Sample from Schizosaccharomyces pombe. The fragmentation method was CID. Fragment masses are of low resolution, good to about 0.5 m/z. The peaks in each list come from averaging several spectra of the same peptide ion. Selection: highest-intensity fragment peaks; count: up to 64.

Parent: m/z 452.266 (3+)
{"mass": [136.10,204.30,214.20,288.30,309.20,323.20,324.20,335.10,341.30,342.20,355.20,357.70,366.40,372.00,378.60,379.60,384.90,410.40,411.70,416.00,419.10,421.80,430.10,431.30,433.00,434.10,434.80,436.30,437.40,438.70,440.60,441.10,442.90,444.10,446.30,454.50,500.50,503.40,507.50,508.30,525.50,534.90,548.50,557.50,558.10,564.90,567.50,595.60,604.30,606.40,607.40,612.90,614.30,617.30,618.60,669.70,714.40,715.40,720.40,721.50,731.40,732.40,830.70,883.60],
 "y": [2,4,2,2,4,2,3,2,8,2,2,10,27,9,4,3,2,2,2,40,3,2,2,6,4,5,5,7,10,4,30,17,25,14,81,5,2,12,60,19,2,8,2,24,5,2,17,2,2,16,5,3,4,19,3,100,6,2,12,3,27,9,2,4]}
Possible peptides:
1. QLVLAVNYIHGK: 0.99
Mods: none | Bond coverage: 5 of 11 | Source protein: Serine/threonine-protein kinase ppk34 (ppk34, Q9UU87) | Protein's organism: Schizosaccharomyces pombe | Order not fixed by the main ion series: Q1-L2, V3-A5, Y8-H10, G11-K12
Peak labels: 136.10 (Y immonium) | 204.30 (y2) | 214.20 (a2) | 366.40 (y6^2) | 372.00 (y10^3) | 416.00 (y7^2) | 437.40 (b4-NH3 or y4-NH3) | 446.30 (precursor-H2O^3) | 525.50 (b5) | 557.50 (y10^2) | 567.50 (b10-H2O^2) | 606.40 (b6-H2O) | 607.40 (b6-H2O isotope) | 617.30 (y5) | 720.40 (b7-H2O) | 731.40 (y6) | 732.40 (y6 isotope)